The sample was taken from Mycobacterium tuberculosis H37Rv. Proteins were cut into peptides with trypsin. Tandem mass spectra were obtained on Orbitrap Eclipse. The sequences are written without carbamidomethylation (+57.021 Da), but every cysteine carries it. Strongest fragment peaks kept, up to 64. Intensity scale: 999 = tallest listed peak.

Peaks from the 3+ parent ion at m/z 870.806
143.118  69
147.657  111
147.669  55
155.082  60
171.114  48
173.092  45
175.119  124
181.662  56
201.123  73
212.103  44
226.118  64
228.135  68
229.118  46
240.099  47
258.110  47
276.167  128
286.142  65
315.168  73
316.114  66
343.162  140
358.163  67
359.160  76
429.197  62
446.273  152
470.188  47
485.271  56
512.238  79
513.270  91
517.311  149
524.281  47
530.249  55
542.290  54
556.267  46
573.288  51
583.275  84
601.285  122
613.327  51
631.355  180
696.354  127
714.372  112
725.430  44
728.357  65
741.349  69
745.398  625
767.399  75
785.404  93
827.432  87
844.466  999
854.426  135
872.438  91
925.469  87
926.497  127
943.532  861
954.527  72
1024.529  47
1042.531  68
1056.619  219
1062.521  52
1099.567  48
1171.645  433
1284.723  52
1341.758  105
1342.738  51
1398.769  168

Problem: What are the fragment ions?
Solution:
175.119 → y1 +R
276.167 → y2 +T
446.273 → y4 +GI
517.311 → y5 +A
631.355 → y6 +N
745.398 → y7 +N
844.466 → y8 +V
943.532 → y9 +V
1056.619 → y10 +I
1171.645 → y11 +D
1284.723 → y12 +L
1341.758 → y13 +G
1398.769 → y14 +G
173.092 → b2 +AT
359.160 → b4 +AD
601.285 → b6 +EL
714.372 → b7 +L
785.404 → b8 +A
872.438 → b9 +S
1099.567 → b12 +AVG
827.432 → y8-NH3
155.082 → b2-H2O
226.118 → b3-H2O
470.188 → b5-H2O
583.275 → b6-H2O
696.354 → b7-H2O
767.399 → b8-H2O
854.426 → b9-H2O
925.469 → b10-H2O
1024.529 → b11-H2O
573.288 → a6
143.118 → int(AV-CO)
171.114 → int(AV)
201.123 → int(LD-CO)
228.135 → int(AVG)
229.118 → int(LD)
286.142 → int(GLD)
315.168 → int(SAVG)
316.114 → int(ADE)
343.162 → int(GGLD)
358.163 → int(DEL)
429.197 → int(ADEL)

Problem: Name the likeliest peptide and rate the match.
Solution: ATADELLASAVGLGGLDIVVNNAGITR (prob. 99%)

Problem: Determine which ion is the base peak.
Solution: The signal at m/z 844.466 corresponds to y8, namely the last 8 residues (VNNAGITR), charge 1+.

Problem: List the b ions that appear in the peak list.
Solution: b2, b4, b6, b7, b8, b9 and b12.

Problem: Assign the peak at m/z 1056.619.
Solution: mz=1056.619; ion=y10; description=the last 10 residues (IVVNNAGITR), charge 1+

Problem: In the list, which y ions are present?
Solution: y1, y2, y4, y5, y6, y7, y8, y9, y10, y11, y12, y13 and y14.